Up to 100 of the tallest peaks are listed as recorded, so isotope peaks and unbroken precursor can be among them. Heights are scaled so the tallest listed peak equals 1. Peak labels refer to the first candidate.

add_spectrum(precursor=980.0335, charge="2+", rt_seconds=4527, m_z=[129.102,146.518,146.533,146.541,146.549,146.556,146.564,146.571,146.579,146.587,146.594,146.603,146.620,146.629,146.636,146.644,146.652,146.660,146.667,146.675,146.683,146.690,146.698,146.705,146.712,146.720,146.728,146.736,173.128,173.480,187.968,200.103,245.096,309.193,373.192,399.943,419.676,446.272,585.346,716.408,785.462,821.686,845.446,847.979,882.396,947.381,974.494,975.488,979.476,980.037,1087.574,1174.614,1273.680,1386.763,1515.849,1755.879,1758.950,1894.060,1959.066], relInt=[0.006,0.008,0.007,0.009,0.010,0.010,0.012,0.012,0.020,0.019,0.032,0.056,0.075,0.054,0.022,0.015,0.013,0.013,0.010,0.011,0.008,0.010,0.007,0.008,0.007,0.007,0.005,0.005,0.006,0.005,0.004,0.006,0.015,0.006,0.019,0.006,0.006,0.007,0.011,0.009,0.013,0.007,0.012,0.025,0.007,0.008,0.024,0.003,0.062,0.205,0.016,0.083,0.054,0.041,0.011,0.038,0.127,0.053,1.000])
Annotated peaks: 1959.066 -> parent, 980.037 -> parent++, 1758.950 -> y16, 1174.614 -> y11, 1273.680 -> y12, 1386.763 -> y13, 974.494 -> y9, 1087.574 -> y10, 785.462 -> b7, 845.446 -> y8, 716.408 -> y7, 446.272 -> y4, 173.128 -> a2
Likeliest peptide: SLPM[Oxidation]KLVSLEEAQARSLA [90%]
Chemical formula: C84H147N23O28S
Theoretical neutral mass: 1958.0507 Da
Backbone bonds with an ion: 9 of 17
From protein: Rho GTPase-activating protein 31 (ARHGAP31, Q2M1Z3)
Organism: Homo sapiens

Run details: organism=Homo sapiens. Sample details: run type: fraction series; strain: SK-N-MC expressing HLA-A*02:01; material: cells; health: Ewing sarcoma; treatment: untreated; extract: HLA class I peptides (bb7.2 immunoprecipitation); fraction: 5. Which protease was used? None; the peptides were measured undigested. Spectrometer: Orbitrap Fusion.